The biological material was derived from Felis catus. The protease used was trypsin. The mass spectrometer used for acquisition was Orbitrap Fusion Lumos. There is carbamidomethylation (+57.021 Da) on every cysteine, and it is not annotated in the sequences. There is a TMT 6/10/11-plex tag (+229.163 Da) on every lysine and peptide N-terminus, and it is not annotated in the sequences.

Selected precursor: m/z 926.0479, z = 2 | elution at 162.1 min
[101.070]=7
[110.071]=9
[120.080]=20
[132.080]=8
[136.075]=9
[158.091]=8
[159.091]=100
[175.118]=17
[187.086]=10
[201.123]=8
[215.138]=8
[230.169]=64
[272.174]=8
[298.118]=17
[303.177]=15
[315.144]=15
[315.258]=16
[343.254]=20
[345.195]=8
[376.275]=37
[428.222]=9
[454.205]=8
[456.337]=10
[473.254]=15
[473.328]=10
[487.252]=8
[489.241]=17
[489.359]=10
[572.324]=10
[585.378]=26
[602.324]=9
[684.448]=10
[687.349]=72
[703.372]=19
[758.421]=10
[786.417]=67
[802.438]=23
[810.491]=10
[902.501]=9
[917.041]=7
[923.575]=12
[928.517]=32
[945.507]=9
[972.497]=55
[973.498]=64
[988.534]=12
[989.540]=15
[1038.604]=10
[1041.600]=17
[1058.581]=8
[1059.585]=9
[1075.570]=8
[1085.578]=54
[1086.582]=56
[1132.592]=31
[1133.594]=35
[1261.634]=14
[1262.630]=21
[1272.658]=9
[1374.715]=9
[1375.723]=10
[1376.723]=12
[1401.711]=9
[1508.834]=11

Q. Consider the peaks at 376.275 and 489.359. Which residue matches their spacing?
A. Gap of 113.084 observed, consistent with residue mass 113.084 for leucine or isoleucine (L/I).

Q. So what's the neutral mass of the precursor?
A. First m/z − 1.00728, then × 2: 1850.081 Da.

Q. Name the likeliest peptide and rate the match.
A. ILEVEDLFSSLK (secure, 99%)

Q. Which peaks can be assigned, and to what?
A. 120.080 -> imm. F, 230.169 -> tag ion, 315.258 -> a1+, 343.254 -> b1+, 376.275 -> y1+, 456.337 -> b2+, 489.359 -> y2+, 585.378 -> b3+, 684.448 -> b4+, 810.491 -> y5+, 917.041 -> parent-H2O++, 923.575 -> y6+, 928.517 -> b6+, 1038.604 -> y7+, 1041.600 -> b7+, 1508.834 -> y11+

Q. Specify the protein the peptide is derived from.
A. Protein PALS1 (PALS1, A0ABI8AA53), residues 121 to 132.

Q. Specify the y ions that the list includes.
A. y1, y2, y5, y6, y7 and y11.

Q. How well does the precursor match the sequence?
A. The theoretical m/z is 926.0476, which gives an error of +0.3 ppm.